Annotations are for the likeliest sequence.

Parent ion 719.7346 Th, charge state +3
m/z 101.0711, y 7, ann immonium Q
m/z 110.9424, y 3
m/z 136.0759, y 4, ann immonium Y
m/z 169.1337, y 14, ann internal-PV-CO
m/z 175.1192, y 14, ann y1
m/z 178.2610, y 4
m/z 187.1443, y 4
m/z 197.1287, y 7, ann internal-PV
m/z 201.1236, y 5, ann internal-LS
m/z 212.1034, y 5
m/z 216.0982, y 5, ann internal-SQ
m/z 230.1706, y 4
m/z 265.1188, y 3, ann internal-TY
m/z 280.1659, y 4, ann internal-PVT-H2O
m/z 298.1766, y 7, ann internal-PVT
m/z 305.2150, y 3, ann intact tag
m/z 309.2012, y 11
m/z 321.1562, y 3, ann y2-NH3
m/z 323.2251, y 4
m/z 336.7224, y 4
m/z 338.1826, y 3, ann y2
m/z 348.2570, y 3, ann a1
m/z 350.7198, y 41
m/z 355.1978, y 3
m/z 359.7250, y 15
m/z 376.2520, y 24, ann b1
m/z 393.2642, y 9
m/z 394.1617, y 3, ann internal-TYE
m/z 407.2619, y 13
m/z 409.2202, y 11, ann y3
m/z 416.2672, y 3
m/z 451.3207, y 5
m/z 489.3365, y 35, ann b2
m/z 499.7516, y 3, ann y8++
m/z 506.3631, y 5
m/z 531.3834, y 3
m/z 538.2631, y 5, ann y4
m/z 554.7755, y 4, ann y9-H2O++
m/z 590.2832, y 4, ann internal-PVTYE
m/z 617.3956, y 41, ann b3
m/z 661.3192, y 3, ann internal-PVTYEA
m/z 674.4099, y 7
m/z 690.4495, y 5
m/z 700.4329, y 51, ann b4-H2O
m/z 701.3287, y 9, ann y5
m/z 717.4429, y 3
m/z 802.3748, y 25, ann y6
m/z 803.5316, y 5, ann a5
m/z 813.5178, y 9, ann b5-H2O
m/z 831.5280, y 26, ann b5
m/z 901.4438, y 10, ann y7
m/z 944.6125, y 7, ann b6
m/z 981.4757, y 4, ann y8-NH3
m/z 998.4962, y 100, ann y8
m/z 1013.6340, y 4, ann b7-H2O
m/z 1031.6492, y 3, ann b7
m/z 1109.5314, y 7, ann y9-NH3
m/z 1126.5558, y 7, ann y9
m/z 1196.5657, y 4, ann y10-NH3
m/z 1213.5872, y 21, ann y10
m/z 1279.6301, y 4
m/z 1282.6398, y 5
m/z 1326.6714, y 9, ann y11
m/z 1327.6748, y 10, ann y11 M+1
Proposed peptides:
  (+304.21)-ALQTILSQPVTYEAYR [99%]
Theoretical neutral mass: 2156.1802 Da | Explained intensity: 77% | Measured neutral mass: 2156.182 Da | Order not shown by the fragments: T4-I5

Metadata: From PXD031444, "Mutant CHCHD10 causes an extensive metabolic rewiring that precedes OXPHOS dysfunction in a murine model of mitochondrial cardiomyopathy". The sample comes from Mus musculus. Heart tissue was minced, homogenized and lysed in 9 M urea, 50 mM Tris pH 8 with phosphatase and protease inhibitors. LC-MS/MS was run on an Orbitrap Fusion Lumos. Conditions of this sample: material: heart. The sample was digested using trypsin. The measurements used Orbitrap Fusion Lumos as the mass spectrometer and HCD for fragmentation.